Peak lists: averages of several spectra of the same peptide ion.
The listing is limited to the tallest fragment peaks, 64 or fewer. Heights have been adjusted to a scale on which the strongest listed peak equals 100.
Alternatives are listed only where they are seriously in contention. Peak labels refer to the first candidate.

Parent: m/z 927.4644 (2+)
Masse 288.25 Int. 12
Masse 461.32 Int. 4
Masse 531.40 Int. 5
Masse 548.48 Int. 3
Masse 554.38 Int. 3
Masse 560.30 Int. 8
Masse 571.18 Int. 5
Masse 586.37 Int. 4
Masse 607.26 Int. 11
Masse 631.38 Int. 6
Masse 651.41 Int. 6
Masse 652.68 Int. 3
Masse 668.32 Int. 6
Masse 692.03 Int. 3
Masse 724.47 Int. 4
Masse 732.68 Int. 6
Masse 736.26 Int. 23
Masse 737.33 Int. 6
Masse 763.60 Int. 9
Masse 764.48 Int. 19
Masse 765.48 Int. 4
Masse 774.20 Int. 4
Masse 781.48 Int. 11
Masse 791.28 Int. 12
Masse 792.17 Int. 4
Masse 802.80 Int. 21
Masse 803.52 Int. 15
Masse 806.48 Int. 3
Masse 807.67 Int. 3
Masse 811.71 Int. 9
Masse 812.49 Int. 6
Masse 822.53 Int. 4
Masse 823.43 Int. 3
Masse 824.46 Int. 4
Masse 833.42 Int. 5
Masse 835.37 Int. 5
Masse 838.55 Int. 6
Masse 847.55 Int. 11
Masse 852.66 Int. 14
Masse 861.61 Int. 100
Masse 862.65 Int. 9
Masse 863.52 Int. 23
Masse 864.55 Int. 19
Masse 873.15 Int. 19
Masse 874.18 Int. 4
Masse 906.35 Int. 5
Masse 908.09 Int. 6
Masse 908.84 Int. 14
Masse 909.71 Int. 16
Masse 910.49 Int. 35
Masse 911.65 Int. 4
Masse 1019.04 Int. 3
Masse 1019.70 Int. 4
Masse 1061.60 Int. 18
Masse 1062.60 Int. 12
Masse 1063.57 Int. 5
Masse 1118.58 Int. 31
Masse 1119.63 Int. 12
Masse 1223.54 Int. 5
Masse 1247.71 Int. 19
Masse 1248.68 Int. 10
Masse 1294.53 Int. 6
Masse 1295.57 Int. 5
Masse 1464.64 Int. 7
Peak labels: 607.26 (y6) | 736.26 (y7 +E) | 835.37 (y8 +V) | 906.35 (y9 +A) | 1223.54 (y12 +TTD) | 1294.53 (y13 +A) | 461.32 (b2 +[iTRAQ8plex]-GV) | 560.30 (b3 +V) | 631.38 (b4 +A) | 833.42 (b6 +TT) | 1019.70 (b8 +DA) | 1118.58 (b9 +V) | 1247.71 (b10 +E) | 1464.64 (b12 +GC[Carbamidomethyl]) | 737.33 (y7 M+1) | 1119.63 (b9 M+1) | 1248.68 (b10 M+1) | 1295.57 (y13 M+1)
Possible sequences:
- [iTRAQ8plex]-GVVATTDAVEGC[Carbamidomethyl]TGVN, 99%
Modified residues: an iTRAQ 8-plex tag on the N-terminus and carbamidomethylation on C12
Bond coverage: 9 of 15
Protein: Malate dehydrogenase 1, cytoplasmic (MDH1, P93819)

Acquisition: The biological source of the sample is Arabidopsis thaliana. The spectra were recorded with CID fragmentation. The fragment scans are low resolution (about ±0.5 m/z).